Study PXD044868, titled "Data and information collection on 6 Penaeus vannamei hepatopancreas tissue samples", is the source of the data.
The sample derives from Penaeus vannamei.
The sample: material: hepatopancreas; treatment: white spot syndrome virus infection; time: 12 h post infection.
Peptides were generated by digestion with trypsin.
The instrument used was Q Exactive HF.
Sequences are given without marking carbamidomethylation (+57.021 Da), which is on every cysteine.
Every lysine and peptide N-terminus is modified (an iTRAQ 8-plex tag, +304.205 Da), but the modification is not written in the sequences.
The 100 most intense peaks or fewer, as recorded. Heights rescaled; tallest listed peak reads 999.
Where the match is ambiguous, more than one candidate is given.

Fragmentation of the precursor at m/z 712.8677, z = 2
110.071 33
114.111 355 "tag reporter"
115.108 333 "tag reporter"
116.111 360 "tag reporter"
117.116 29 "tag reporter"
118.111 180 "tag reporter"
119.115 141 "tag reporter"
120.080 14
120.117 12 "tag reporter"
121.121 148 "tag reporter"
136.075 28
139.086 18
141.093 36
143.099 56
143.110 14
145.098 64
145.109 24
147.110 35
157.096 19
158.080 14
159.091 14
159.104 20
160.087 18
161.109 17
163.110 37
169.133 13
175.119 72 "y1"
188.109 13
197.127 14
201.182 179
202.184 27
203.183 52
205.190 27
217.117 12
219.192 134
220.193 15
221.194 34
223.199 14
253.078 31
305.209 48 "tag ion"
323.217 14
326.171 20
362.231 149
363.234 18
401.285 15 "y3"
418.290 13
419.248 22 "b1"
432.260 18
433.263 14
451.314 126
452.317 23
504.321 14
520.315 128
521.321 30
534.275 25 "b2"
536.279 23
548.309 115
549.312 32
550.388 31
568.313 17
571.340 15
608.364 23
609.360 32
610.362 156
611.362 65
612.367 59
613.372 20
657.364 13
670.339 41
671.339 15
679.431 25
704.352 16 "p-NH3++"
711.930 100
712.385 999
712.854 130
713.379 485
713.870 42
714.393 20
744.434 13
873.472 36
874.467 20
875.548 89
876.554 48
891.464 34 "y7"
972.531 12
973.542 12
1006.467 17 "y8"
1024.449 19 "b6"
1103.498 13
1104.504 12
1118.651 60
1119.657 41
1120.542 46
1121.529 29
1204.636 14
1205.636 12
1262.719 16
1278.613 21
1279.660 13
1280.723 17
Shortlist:
1. NDEMTELIR (90%)
Mods: only the fixed ones; Precursor error: -5.3 ppm; Backbone bonds with an ion: 4 of 8; Species: Penaeus vannamei; Order not fixed by the main ion series: E3-E6